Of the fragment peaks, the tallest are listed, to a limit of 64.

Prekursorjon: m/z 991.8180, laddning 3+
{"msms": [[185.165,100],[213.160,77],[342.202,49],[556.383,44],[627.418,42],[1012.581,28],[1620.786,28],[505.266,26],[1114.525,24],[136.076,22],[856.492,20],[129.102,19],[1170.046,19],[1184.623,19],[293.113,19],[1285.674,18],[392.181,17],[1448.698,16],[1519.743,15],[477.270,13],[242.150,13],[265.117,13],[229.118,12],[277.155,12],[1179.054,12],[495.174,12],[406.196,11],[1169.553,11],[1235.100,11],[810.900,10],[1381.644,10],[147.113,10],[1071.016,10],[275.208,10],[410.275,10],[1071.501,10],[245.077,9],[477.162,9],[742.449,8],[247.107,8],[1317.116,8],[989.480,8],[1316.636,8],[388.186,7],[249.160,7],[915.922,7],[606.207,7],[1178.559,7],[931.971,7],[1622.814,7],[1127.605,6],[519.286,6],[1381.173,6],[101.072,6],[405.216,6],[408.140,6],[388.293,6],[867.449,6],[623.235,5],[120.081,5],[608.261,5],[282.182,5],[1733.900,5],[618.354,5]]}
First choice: IVEYLQSYDEITAM(diox)TGDGVNDAPALKK
Reliability: very likely, 90%
Calculated mass: 2972.4325 Da; Precursor error: -0.1 ppm; Explained intensity: 91%; Backbone bonds with an ion: 23 of 26; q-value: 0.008; Source protein: Sarcoplasmic/endoplasmic reticulum calcium ATPase 1 (Atp2a1, Q8R429); Location: 687-713; Order not shown by the fragments: I1-V2, G18-V19, P23-A24
Explained peaks: a2 (185.165), b2 (213.160), b3 (342.202), y5 (556.383), y6 (627.418), y10 (1012.581), y16 (1620.786), b4 (505.266), y21++ (1114.525), immonium Y (136.076), y8 (856.492), y1-H2O (129.102), y22-NH3++ (1170.046), y12 (1184.623), int(EY) (293.113), y13 (1285.674), int(VEY) (392.181), y14 (1448.698), y15 (1519.743), a4 (477.270), int(LQ) (242.150), int(EY-CO) (265.117), int(VE) (229.118), int(YL) (277.155), y22++ isotope (1179.054), int(SYDE) (495.174), int(EYL) (406.196), y22-H2O++ (1169.553), y23++ (1235.100), y16++ (810.900), y1 (147.113), y20++ (1071.016), y2 (275.208), int(PALK) (410.275), int(DE) (245.077), y7 (742.449), y19++ (989.480), y24++ (1316.636), int(EYL-H2O) (388.186), int(YL-CO) (249.160), y22++ (1178.559), y18++ (931.971), y11 (1127.605), y25++ (1381.173), immonium Q (101.072), int(YLQ) (405.216), int(YDE) (408.140), y3 (388.293), y17++ (867.449), int(PAL) (282.182), y17 (1733.900), b5 (618.354)

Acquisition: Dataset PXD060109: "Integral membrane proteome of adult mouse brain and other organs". The sample material stems from Mus musculus. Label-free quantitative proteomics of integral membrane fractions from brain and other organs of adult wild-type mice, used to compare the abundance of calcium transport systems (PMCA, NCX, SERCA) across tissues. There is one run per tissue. Enzyme used for proteolysis: trypsin.